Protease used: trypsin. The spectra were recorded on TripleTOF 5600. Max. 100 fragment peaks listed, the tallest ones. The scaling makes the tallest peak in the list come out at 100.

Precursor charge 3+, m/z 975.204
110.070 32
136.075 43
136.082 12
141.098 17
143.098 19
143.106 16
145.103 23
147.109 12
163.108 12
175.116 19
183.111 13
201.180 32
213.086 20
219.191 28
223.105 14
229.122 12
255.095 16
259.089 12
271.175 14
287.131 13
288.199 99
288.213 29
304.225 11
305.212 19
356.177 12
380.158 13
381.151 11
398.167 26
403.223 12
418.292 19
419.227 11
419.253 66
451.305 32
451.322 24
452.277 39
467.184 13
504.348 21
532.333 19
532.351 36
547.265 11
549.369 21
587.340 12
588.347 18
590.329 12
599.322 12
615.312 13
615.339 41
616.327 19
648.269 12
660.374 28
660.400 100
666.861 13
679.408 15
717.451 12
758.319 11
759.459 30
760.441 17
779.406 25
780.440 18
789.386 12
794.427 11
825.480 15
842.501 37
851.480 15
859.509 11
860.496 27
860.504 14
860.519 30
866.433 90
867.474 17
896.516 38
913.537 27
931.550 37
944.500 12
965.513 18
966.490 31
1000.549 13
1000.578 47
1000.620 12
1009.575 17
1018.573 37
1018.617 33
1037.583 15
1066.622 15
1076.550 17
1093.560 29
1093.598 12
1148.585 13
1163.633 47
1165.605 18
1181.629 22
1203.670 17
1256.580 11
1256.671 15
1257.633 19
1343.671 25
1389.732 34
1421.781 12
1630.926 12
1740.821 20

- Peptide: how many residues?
  Length: 22 residues.

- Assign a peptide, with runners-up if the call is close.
  [iTRAQ8plex]-FYPLALGHEGIGVVESVGDEVK[iTRAQ8plex]
Match confidence: very high, 99%

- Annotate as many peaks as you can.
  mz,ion
451.322,y(1)+
851.480,y(5)+
1037.583,y(7)+
1421.781,y(11)+
452.277,b(1)+
615.339,b(2)+
825.480,b(4)+
896.516,b(5)+
1066.622,b(7)+
1203.670,b(8)+
666.861,b(9)++
1389.732,b(10)+
780.440,b(12)++
587.340,a(2)+
110.070,imm(H)
136.075,imm(Y)
305.212,intact tag
Another precursor seems to contribute: [iTRAQ8plex]-NLQVTASYPDGQSYQVSYNVDLR, charge 3, m/z 974.49; its peaks: b(3)+ 660.400, y(6)+ 779.406, y(7)+ 866.433, b(6)+ 931.550, y(9)+ 1093.560, y(15)+ 1740.821